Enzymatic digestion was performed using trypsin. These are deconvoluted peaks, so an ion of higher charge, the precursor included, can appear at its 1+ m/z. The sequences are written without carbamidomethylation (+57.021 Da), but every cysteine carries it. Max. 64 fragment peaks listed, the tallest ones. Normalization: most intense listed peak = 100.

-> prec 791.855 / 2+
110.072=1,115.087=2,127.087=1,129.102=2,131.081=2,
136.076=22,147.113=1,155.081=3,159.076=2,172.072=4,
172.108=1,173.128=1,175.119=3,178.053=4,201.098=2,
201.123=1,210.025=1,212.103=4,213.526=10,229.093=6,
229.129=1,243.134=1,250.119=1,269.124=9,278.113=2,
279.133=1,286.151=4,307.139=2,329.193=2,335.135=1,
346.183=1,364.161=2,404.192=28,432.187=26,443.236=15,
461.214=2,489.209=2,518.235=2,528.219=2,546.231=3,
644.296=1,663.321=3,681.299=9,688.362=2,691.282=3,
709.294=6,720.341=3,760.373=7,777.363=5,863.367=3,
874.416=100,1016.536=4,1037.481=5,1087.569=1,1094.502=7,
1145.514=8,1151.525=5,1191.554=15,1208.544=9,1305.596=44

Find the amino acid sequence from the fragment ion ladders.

Precursor m/z 791.855 at 2+ works out to 1581.695 Da neutral mass.

The y series is read from the C-terminus and starts from water plus a proton (19.018):
y1 175.119: +156.101 = R
y ion 346.183: +171.064 = a gap (could be G + N, in either order)
y ion 443.236: +97.053 = P
y ion 663.321: +220.085 = a gap (could be G + Y, in either order)
y ion 720.341: +57.020 = G
y ion 777.363: +57.022 = G
y ion 874.416: +97.053 = P
y ion 1037.481: +163.065 = Y
y ion 1094.502: +57.021 = G
y ion 1151.525: +57.023 = G
y ion 1208.544: +57.019 = G
y ion 1305.596: +97.052 = P
Subtracting the last y ion from MH+: 277.11 = a gap (could be N + Y, in either order)

Starting from a proton (1.007), the b series reads from the N-terminus:
b ion 278.113: +277.106 = a gap (could be N + Y, in either order)
b ion 432.187: +154.074 = a gap (could be G + P, in either order)
b ion 489.209: +57.022 = G
b ion 546.231: +57.022 = G
b ion 709.294: +163.063 = Y
b ion 863.367: +154.073 = a gap (could be G + P, in either order)

The steps fix [277.106]PGGGYPGG[220.085]P[171.064]R, where a mass stands for residues that they leave open.

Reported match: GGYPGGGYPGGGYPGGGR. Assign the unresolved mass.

GGY accounts for the 277.106 gap (calc. 277.106).
GY accounts for the 220.085 gap (calc. 220.085).
GGG accounts for the 171.064 gap (calc. 171.064).
The peptide's calculated mass is 1581.696 Da.

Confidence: confident, 99%
Explained peaks: y10 at 874.42, y15 at 1305.60, a5 at 404.19, b5 at 432.19, immonium Y at 136.08, y5 at 443.24, y14 at 1208.54, internal PGGG at 269.12, a8 at 681.30, y12 at 1094.50, b8 at 709.29, y13 at 1151.53, y9 at 777.36, y11 at 1037.48, internal PGG at 212.10, internal GGG at 172.07, b8-H2O at 691.28, internal PG at 155.08, y8 at 720.34, y1 at 175.12, b7 at 546.23, b10 at 863.37, y7 at 663.32, b3 at 278.11, b6 at 489.21, a7 at 518.24, a6 at 461.21, b7-H2O at 528.22, internal PG-CO at 127.09, internal GGGY at 335.14, y4 at 346.18, a3 at 250.12